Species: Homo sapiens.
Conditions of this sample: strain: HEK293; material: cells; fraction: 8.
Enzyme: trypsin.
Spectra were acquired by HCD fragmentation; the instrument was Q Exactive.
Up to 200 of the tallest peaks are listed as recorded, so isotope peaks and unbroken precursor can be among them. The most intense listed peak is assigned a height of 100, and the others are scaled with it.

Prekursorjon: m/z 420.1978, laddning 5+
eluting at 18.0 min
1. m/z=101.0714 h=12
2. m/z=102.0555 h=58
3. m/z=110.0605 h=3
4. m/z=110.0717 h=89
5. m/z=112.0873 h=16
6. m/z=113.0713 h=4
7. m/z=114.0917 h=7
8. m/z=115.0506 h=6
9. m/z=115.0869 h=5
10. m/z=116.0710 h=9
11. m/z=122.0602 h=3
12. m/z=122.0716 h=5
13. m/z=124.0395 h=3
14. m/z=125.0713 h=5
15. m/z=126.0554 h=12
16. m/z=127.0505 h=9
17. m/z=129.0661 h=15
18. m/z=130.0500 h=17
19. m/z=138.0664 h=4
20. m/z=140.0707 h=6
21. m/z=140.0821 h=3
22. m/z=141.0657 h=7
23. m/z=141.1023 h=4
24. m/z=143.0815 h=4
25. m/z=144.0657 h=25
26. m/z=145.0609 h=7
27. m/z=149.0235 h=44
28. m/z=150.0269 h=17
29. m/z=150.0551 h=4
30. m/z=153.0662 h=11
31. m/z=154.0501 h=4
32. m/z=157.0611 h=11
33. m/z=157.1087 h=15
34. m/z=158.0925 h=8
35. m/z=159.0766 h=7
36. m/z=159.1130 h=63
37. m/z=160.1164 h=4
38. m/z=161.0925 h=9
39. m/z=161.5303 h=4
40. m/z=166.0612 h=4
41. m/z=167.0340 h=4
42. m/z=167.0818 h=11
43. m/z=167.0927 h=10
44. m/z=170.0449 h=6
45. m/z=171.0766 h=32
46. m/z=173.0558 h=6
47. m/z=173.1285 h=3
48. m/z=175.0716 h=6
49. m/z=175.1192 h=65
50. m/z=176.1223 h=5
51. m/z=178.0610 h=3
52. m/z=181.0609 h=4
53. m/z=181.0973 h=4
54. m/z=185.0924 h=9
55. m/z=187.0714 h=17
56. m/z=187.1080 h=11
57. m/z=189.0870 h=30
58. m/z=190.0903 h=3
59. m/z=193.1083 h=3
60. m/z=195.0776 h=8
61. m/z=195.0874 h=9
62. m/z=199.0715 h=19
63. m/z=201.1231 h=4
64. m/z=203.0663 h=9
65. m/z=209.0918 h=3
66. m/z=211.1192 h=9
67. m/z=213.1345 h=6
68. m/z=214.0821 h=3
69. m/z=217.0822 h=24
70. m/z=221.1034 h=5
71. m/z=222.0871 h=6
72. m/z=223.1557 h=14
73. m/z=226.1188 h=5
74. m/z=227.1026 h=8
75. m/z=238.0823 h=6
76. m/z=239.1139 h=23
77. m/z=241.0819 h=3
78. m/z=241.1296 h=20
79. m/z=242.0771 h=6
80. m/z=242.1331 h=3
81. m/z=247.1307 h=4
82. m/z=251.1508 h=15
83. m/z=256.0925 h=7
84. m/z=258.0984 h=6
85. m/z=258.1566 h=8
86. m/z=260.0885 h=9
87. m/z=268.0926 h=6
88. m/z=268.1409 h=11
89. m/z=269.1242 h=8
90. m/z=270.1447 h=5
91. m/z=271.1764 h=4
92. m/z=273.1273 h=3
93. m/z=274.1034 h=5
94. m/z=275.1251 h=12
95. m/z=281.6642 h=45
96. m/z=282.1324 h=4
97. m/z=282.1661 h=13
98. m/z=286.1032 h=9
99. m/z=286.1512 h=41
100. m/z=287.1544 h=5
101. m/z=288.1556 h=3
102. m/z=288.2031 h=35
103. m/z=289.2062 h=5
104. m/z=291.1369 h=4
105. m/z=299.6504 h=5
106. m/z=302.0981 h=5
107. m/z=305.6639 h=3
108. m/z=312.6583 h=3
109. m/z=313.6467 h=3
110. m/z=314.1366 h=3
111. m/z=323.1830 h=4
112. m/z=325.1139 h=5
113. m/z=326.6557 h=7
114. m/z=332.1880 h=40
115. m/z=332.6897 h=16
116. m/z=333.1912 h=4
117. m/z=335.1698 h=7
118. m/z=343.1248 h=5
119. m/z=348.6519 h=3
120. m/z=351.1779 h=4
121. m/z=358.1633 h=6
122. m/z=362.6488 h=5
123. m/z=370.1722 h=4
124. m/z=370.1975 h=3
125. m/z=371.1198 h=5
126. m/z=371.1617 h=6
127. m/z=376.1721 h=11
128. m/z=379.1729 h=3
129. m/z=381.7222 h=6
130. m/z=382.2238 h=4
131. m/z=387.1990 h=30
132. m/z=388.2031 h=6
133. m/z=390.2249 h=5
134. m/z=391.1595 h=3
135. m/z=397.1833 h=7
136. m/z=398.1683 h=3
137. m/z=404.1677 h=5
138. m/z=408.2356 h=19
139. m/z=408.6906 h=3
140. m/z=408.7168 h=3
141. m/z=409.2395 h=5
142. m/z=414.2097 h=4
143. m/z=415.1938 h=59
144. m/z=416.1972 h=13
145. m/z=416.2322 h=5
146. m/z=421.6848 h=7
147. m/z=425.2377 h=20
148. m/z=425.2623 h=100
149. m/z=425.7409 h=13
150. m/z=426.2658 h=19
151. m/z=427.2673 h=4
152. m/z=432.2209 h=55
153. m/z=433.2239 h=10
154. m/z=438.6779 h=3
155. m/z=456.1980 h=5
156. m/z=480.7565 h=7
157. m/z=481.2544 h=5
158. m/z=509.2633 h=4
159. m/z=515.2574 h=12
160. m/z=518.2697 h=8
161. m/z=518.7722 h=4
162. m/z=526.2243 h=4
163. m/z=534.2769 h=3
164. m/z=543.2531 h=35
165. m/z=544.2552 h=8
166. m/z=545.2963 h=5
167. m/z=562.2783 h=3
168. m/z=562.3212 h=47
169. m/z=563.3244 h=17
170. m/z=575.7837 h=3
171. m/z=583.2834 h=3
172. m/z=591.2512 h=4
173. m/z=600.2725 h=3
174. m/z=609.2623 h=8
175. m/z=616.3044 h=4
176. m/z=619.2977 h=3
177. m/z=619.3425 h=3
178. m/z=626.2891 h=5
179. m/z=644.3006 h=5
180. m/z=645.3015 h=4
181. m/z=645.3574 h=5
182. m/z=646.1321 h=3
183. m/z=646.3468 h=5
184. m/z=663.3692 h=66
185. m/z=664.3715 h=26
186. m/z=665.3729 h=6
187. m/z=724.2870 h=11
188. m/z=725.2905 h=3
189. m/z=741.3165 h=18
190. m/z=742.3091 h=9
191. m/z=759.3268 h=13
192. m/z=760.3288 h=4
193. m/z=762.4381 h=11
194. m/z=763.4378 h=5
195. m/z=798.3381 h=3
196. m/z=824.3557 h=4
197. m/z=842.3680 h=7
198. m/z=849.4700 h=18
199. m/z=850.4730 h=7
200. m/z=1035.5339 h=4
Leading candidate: REEQTDTSDGESVTHHIR
Probability: 99%
Formula: C83H133N29O35
Calculated mass: 2095.9519 Da
Intensity explained: 72%
Bonds covered: 15 of 17
Protein: Guanine nucleotide-binding protein-like 1 (GNL1, P36915)
Location: 44-61
Protein's organism: Homo sapiens
Precursor neutral mass: 2095.953 Da
Residues whose order the peaks leave open: R1-E2, G10-E11
Ions assigned: 101.0714 imm Q, 102.0555 imm E, 110.0717 imm H, 112.0873 imm R-NH3, 145.0609 internal DG-CO, 157.1087 y1-H2O, 158.0925 y1-NH3, 159.0766 internal GE-CO, 159.1130 internal SV-CO, 160.1164 internal SV-CO 13C, 161.0925 internal TS-CO, 171.0766 internal TS-H2O, 173.0558 internal DG, 173.1285 internal VT-CO, 175.0716 internal SD-CO, 175.1192 y1, 176.1223 y1 13C, 187.0714 internal GE, 187.1080 internal SV, 189.0870 internal TS, 190.0903 internal TS 13C, 199.0715 internal TD-H2O, 201.1231 internal VT, 203.0663 internal SD, 211.1192 internal TH-CO, 213.1345 y3++, 217.0822 internal TD, 221.1034 internal TH-H2O, 223.1557 internal HI-CO, 239.1139 internal TH, 242.0771 internal SDG-H2O, 247.1307 internal HH-CO, 251.1508 internal HI, 256.0925 internal GES-H2O, 258.1566 a2, 260.0885 internal SDG, 268.1409 b2-H2O, 269.1242 b2-NH3, 270.1447 internal SVT-H2O, 271.1764 y2-NH3, 274.1034 internal GES, 275.1251 internal HH, 281.6642 y4++, 282.1661 y4++ 13C, 286.1512 b2, 287.1544 b2 13C, 288.1556 internal SVT, 288.2031 y2, 289.2062 y2 13C, 302.0981 internal DGE, 313.6467 b5-H2O++, 314.1366 b5-NH3++, 323.1830 y5-H2O++, 332.1880 y5++, 332.6897 y5++ 13C, 333.1912 y5++ 13C2, 358.1633 internal THH-H2O, 371.1617 b6-H2O++, 376.1721 internal THH, 381.7222 y6++, 382.2238 y6++ 13C, 387.1990 a3, 388.2031 a3 13C, 397.1833 b3-H2O, 398.1683 b3-NH3, 408.2356 y3-NH3, 409.2395 y3-NH3 13C, 415.1938 b3, 416.1972 b3 13C, 416.2322 y7-H2O++, 425.2377 y7++, 425.2623 y3, 425.7409 y7++ 13C, 426.2658 y3 13C, 427.2673 y3 13C2, 480.7565 y8-H2O++, 481.2544 y8-H2O++ 13C, 509.2633 y9-H2O++, 515.2574 a4, 518.2697 y9++, 518.7722 y9++ 13C, 526.2243 b4-NH3, 543.2531 b4, 544.2552 b4 13C, 545.2963 y4-NH3, 562.3212 y4, 563.3244 y4 13C, 575.7837 y10++, 616.3044 a5, 619.2977 y11++, 626.2891 b5-H2O, 644.3006 b5, 645.3015 b5 13C, 645.3574 y5-H2O, 646.3468 y5-NH3, 663.3692 y5, 664.3715 y5 13C, 665.3729 y5 13C2, 741.3165 b6-H2O, 759.3268 b6, 760.3288 b6 13C, 762.4381 y6, 763.4378 y6 13C, 842.3680 b7-H2O, 849.4700 y7, 850.4730 y7 13C, 1035.5339 y9